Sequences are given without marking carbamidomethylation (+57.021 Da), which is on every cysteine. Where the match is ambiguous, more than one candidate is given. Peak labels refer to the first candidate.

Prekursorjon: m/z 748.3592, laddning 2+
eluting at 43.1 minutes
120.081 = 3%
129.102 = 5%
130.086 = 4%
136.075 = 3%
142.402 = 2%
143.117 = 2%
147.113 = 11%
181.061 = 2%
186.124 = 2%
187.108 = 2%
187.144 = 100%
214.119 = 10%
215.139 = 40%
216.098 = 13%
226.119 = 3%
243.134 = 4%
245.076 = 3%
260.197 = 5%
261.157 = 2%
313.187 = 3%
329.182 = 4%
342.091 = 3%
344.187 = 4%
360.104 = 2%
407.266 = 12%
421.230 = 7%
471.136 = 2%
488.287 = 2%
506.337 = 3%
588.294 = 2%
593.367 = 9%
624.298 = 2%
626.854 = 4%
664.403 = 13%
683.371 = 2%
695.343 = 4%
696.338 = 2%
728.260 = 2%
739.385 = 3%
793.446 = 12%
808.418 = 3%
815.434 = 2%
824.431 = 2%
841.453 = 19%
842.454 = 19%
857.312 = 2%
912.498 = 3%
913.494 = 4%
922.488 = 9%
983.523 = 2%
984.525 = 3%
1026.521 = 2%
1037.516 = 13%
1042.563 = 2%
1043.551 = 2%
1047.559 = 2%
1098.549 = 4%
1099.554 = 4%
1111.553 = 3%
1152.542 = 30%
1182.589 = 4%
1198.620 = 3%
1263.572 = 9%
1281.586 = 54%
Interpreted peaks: y1 147.113; y2 260.197; y3 407.266; y4 506.337; y5 593.367; y6 664.403; y7 793.446; y8 922.488; y9 1037.516; y10 1152.542; y11 1281.586; b2 215.139; y1-H2O 129.102; y1-NH3 130.086; y11-H2O 1263.572; a2 187.144; internal SV 187.108; internal LE 243.134; internal ED 245.076; internal EDD-H2O 342.091; internal EDD 360.104; immonium F 120.081
Assignment: TLEDDEEASVFLK 99%
Chemical formula: C65H102N14O26; Calculated mass: 1494.7090 Da; Error: -3.4 ppm; Intensity explained: 67%; Bond coverage: 11 of 12; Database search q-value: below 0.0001; Neutral mass: 1494.704 Da; Residues the ladder does not order: T1-L2
Probably mixed in: SQLTGTINVEVDAAPQQNLNK/3 at m/z 747.39, with b2 216.098; y2 261.157; b3 329.182; y4 488.287; y7 841.453; y9 983.523; y10 1098.549

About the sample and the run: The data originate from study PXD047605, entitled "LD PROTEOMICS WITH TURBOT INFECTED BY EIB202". This one is from Scophthalmus maximus. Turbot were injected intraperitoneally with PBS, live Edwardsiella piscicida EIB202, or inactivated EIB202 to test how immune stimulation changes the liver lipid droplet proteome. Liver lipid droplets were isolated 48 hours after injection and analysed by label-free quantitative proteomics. Experimental condition: material: liver lipid droplets; time: 48 hours post-injection; treatment: PBS injection (control). Digestion protease: trypsin. MS/MS on Q Exactive HF, fragmentation by HCD.